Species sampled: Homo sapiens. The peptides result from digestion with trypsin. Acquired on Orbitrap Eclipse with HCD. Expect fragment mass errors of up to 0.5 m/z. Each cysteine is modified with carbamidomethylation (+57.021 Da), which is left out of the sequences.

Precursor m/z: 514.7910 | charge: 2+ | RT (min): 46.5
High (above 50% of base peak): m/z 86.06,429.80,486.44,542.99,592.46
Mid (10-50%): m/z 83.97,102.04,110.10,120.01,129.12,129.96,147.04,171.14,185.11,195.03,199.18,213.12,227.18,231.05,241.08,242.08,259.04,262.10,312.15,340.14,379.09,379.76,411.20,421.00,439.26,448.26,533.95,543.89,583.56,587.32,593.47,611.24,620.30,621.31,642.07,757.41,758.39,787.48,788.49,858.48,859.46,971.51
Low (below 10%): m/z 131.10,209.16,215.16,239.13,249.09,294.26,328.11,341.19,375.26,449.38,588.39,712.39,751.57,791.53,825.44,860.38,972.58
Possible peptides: {"QLSTLTTHK": "long shot", "IQSLPDLSR": "long shot"}
Different peptides fit this precursor.
Observed mass: 1027.567 Da
Annotation, assuming the first: y(4) at 486.44 | L/I immonium at 86.06 | y(7) at 787.48 | b(3)-NH3 at 312.15 | y(1) at 147.04 | y(1)-H2O at 129.12 | y(7) isotope at 788.49 | H immonium at 110.10